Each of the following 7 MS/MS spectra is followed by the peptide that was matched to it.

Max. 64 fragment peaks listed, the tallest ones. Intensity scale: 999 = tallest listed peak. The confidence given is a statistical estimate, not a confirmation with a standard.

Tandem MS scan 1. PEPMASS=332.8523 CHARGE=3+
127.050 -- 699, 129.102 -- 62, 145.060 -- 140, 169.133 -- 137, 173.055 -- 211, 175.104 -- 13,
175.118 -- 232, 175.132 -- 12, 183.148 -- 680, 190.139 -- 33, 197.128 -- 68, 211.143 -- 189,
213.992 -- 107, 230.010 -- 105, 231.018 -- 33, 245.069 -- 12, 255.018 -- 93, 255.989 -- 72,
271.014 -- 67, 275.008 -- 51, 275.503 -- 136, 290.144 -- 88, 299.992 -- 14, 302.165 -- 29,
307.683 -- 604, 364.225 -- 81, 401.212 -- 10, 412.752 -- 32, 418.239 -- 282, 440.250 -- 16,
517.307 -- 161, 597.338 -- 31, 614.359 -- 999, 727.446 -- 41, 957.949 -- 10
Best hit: GDPLPVKDR
Probability: 99%
Ions assigned:
145.060  a2
169.133  PV-CO internal
173.055  b2
175.118  y1
183.148  PL-CO internal
197.128  PV internal
211.143  PL internal
275.503  y7³⁺
290.144  y2
307.683  y5²⁺
364.225  y6²⁺
401.212  y3-NH3
412.752  y7²⁺
418.239  y3
440.250  PVKD internal
517.307  y4
597.338  y5-NH3
614.359  y5
727.446  y6

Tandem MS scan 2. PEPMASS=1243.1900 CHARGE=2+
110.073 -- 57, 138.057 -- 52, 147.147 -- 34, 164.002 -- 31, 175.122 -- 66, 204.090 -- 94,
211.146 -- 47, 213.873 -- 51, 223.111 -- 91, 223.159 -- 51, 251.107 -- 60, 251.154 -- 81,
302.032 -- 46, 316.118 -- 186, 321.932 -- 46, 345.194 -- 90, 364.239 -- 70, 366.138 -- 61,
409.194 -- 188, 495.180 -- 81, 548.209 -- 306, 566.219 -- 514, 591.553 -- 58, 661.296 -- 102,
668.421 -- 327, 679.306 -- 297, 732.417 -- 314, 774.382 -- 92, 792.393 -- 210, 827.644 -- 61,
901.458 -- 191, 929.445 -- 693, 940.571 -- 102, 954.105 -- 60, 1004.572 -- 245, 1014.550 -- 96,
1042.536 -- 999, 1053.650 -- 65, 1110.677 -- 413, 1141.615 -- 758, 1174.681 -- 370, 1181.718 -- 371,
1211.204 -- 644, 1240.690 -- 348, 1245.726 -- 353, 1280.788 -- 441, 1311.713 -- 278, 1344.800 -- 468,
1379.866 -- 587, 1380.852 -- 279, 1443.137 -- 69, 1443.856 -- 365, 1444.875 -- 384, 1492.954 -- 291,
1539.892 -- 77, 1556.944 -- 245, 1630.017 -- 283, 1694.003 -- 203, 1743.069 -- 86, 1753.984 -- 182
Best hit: SYDEAILHLVVAGLGSKPLISM(ox)R
Probability: 99%
Ions assigned:
110.073  Imm-H
175.122  y1
211.146  PL internal
223.111  a2
223.159  LH-CO internal
251.107  b2
251.154  LH internal
316.118  DEA internal
345.194  y3-CH4SO
364.239  ILH internal
366.138  b3
409.194  y3
495.180  b4
548.209  b5-H2O
566.219  b5
661.296  b6-H2O
668.421  y6-CH4SO
679.306  b6
732.417  y6
774.382  b7-H2O
792.393  b7
901.458  a8
929.445  b8
940.571  y9-CH4SO
1004.572  y9
1042.536  b9
1110.677  y11-CH4SO
1141.615  b10
1174.681  y11
1181.718  y12-CH4SO
1211.204  prec-CH4SO²⁺
1245.726  y12
1280.788  y13-CH4SO
1311.713  b12
1344.800  y13
1379.866  y14-CH4SO
1443.856  y14
1492.954  y15-CH4SO
1556.944  y15
1694.003  y16
1753.984  b17

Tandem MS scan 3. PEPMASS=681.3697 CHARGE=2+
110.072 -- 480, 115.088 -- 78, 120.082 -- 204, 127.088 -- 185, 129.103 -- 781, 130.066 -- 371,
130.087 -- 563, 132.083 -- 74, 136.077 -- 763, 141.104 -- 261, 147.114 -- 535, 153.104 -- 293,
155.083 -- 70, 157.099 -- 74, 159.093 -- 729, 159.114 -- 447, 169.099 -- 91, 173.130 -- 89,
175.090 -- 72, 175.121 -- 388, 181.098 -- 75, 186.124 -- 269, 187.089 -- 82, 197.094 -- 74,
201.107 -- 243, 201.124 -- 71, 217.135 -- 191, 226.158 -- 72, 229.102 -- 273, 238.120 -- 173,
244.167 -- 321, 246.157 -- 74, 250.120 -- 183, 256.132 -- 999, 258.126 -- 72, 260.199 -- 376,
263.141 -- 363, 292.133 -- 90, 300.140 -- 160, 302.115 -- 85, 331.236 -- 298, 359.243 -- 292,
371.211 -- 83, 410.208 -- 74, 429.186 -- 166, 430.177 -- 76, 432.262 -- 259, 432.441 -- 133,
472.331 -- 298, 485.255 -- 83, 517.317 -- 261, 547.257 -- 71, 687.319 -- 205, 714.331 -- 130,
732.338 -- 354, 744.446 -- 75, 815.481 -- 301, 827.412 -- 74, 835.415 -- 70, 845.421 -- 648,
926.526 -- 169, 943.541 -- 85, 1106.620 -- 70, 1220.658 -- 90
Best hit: (ac)-VNYQANIWALK
Probability: 99%
Ions assigned:
129.103  y1-H2O
130.087  y1-NH3
136.077  Imm-Y
147.114  y1
159.093  Imm-W
238.120  b2-H2O
256.132  b2
258.126  WA internal
260.199  y2
292.133  YQ internal
331.236  y3
371.211  IWA internal
485.255  ANIW internal
517.317  y4
547.257  b4
714.331  b6-H2O
732.338  b6
744.446  y6
815.481  y7
827.412  b7-H2O
845.421  b7
926.526  y8-NH3
943.541  y8
1106.620  y9
1220.658  y10

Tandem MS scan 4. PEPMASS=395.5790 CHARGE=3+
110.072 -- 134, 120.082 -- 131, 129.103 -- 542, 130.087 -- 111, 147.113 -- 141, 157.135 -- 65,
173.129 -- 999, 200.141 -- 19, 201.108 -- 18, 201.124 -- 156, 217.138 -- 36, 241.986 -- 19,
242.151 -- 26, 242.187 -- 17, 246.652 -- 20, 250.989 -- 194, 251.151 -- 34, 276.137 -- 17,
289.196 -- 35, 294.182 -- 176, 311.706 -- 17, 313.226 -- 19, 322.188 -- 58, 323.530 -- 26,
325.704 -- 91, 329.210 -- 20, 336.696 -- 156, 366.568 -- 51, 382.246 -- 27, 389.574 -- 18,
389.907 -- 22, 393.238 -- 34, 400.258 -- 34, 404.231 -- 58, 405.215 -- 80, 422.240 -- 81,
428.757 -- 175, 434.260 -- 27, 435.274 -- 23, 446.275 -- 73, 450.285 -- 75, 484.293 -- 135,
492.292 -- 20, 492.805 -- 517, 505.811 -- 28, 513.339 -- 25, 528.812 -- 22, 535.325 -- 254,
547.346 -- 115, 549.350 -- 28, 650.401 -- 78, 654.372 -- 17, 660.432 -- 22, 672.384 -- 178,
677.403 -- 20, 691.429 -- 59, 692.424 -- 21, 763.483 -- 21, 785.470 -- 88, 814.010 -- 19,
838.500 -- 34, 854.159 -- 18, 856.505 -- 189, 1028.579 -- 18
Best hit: SLKAIHLQFK
Probability: 99%
Ions assigned:
110.072  Imm-H
120.082  Imm-F
129.103  y1-H2O
130.087  y1-NH3
147.113  y1
173.129  a2
200.141  KA internal
201.124  b2
242.151  LQ internal
242.187  LK internal
251.151  IH internal
276.137  QF internal
294.182  y2
313.226  LKA internal
322.188  AIH internal
325.704  b6²⁺
336.696  y5²⁺
366.568  y9³⁺
382.246  b7²⁺
389.574  prec-H2O³⁺
389.907  prec-H2O³⁺+i
393.238  y6²⁺
400.258  b4
404.231  y3-H2O
405.215  y3-NH3
422.240  y3
428.757  y7²⁺
435.274  AIHL internal
446.275  b8²⁺
450.285  KAIH internal
484.293  y8-NH3²⁺
492.292  IHLQ internal
492.805  y8²⁺
513.339  b5
535.325  y4
549.350  y9²⁺
650.401  b6
672.384  y5
763.483  b7
785.470  y6
856.505  y7

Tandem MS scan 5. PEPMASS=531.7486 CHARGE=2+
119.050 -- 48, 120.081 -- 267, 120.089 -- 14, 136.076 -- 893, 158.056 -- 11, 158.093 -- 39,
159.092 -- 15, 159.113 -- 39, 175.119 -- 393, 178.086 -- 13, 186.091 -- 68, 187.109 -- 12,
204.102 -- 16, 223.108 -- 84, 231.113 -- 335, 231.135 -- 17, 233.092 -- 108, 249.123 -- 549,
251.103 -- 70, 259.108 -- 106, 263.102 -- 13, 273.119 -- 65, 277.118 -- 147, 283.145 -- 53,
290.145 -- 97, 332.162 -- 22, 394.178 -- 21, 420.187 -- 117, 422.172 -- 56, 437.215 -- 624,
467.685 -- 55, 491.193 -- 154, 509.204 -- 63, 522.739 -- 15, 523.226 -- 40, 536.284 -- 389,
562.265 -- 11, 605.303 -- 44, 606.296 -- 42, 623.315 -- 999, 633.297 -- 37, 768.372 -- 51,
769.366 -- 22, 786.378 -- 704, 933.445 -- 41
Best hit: Q(deam)FYSVFDR
Probability: 99%
Ions assigned:
120.081  Imm-F
136.076  Imm-Y
158.093  y1-NH3
159.113  SV-CO internal
175.119  y1
187.109  SV internal
223.108  YS-CO internal
233.092  YS-H2O internal
249.123  a2
251.103  YS internal
259.108  b2-H2O
263.102  FD internal
273.119  y2-NH3
277.118  b2
290.145  y2
420.187  y3-NH3
422.172  b3-H2O
437.215  y3
509.204  b4-H2O
522.739  prec-H2O²⁺
536.284  y4
605.303  y5-H2O
623.315  y5
768.372  y6-H2O
786.378  y6
933.445  y7

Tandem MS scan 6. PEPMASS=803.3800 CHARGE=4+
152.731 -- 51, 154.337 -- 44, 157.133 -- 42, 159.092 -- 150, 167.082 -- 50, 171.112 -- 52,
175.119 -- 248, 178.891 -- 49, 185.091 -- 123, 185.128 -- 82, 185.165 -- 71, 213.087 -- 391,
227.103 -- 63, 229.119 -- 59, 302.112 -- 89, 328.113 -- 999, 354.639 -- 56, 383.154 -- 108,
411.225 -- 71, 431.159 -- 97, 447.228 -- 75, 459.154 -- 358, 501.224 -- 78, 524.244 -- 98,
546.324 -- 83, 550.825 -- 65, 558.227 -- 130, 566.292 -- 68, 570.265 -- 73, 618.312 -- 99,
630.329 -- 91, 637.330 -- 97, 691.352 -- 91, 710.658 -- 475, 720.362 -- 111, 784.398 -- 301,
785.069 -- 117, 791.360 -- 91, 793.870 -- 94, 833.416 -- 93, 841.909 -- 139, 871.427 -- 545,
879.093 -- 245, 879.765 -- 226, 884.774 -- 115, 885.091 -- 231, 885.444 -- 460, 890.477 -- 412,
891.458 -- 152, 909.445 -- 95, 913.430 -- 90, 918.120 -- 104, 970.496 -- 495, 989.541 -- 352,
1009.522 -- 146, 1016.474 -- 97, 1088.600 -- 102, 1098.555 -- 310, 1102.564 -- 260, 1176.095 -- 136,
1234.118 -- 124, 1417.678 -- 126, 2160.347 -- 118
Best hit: DPDMVWDFWSLRPESLHQVSFLFSDR selected as M+1
Probability: 90%
Ions assigned:
159.092  Imm-W
175.119  y1
185.091  a2
213.087  b2
227.103  PE internal
302.112  WD internal
328.113  b3
431.159  a4
459.154  b4
524.244  y4
558.227  b5
618.312  y10²⁺
637.330  y5
784.398  y6
871.427  y7
884.774  y21³⁺
970.496  y8
1009.522  y17²⁺
1098.555  y9
1102.564  y18²⁺
1176.095  y19²⁺

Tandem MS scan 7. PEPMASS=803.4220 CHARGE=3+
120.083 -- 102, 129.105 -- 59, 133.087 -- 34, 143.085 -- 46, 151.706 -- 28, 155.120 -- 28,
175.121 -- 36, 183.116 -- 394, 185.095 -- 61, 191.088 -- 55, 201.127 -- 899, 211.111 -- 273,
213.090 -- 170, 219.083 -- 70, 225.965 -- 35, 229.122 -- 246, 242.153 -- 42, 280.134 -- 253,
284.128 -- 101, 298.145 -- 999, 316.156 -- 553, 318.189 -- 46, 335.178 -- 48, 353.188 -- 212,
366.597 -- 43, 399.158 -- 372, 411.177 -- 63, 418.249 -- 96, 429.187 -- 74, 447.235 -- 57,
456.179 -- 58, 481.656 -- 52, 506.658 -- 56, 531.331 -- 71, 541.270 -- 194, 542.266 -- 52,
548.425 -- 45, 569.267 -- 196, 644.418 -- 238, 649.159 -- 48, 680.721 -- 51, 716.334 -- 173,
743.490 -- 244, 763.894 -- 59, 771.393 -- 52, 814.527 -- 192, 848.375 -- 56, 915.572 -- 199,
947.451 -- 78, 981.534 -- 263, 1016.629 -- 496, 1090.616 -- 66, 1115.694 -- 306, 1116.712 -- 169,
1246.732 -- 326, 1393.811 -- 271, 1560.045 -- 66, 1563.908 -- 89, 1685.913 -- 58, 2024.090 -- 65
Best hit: EVSMPDADGLFMVTTAVIIRDK
Probability: 90%
Ions assigned:
120.083  Imm-F
129.105  y1-H2O
185.095  PD-CO internal
191.088  SM-CO internal
201.127  a2
211.111  b2-H2O
213.090  PD internal
219.083  SM internal
229.122  b2
284.128  PDA internal
298.145  b3-H2O
316.156  b3
399.158  PDAD internal
418.249  y3
429.187  b4-H2O
456.179  PDADG internal
531.331  y4
569.267  PDADGL internal
644.418  y5
743.490  y6
814.527  y7
915.572  y8
981.534  y18²⁺
1016.629  y9
1115.694  y10
1246.732  y11
1393.811  y12
1563.908  y14

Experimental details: The sample derives from Homo sapiens. The digestion used trypsin. The peptide ions were fragmented by HCD.